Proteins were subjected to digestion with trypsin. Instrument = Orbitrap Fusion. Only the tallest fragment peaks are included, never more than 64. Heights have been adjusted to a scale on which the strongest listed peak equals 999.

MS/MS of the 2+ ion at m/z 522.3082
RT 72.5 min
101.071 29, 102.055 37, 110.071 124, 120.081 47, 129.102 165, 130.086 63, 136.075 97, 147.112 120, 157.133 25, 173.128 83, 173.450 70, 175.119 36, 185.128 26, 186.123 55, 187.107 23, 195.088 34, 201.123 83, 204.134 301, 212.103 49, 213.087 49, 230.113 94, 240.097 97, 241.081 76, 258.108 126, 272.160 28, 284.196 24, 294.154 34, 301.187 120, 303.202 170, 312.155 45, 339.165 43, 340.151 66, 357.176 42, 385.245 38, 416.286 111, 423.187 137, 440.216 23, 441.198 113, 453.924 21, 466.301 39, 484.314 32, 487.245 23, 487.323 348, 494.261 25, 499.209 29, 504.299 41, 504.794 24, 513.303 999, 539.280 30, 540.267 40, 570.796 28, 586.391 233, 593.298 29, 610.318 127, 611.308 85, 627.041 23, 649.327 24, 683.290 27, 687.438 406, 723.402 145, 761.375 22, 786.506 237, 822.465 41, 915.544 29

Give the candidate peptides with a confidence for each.
1. QEVTVALVGK | almost certain

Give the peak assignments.
101.071 a1
102.055 E immonium
129.102 y1-H2O
130.086 y1-NH3
147.112 y1
157.133 internal AL-CO
173.128 internal VT-CO
185.128 internal AL
186.123 y2-H2O
187.107 y2-NH3
201.123 internal VT
204.134 y2
230.113 a2
240.097 b2-H2O
241.081 b2-NH3
258.108 b2
272.160 internal TVA
284.196 internal VAL
303.202 y3
339.165 b3-H2O
340.151 b3-NH3
357.176 b3
385.245 y8-NH3++
416.286 y4
440.216 b4-H2O
441.198 b4-NH3
487.323 y5
513.303 prec-H2O++
539.280 b5-H2O
540.267 b5-NH3
586.391 y6
610.318 b6-H2O
611.308 b6-NH3
687.438 y7
723.402 b7-H2O
786.506 y8
822.465 b8-H2O
915.544 y9

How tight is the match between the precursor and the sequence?
Taking 522.3084 as the calculated m/z, the error equals -0.4 ppm.

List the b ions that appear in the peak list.
b2 and b3.

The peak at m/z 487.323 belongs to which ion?
m/z 487.323, ion y5, the last 5 residues (ALVGK), charge 1+.

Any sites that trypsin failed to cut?
No.